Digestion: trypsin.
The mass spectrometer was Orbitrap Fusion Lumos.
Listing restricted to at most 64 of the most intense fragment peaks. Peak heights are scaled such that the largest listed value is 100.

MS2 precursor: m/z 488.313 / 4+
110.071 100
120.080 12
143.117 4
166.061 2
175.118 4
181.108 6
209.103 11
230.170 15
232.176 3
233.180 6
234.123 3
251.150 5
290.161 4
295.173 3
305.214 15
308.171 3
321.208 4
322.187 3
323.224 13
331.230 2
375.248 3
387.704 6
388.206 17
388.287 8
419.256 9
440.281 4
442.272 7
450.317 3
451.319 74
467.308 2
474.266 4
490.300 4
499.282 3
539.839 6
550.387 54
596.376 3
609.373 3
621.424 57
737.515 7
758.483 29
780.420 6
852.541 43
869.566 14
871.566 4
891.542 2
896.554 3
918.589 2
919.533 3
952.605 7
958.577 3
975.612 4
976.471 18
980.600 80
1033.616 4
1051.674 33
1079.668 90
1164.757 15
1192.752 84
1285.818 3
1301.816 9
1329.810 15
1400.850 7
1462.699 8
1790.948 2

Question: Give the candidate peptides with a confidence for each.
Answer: [+304.2071]-K[+304.2071]DQVLHAVK[+304.2071] (99%)

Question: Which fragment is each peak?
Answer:
ion	m/z
H immonium	110.07
b4	1079.67
b5	1192.75
b3	980.60
y1	451.32
y3	621.42
y2	550.39
b2	852.54
a4	1051.67
y4	758.48
a5	1164.76
intact tag	305.21
b6	1329.81
internal HA	209.10
a6	1301.82
b1	737.52
a3	952.61
b7	1400.85
internal HA-CO	181.11
internal LH	251.15
precursor++	975.61
y5	871.57
internal LHA	322.19
internal HAV	308.17

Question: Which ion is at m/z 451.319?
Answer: Assignment for m/z 451.319: y1, i.e. the last residue (K), charge 1+.

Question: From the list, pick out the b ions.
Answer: b1, b2, b3, b4, b5, b6 and b7.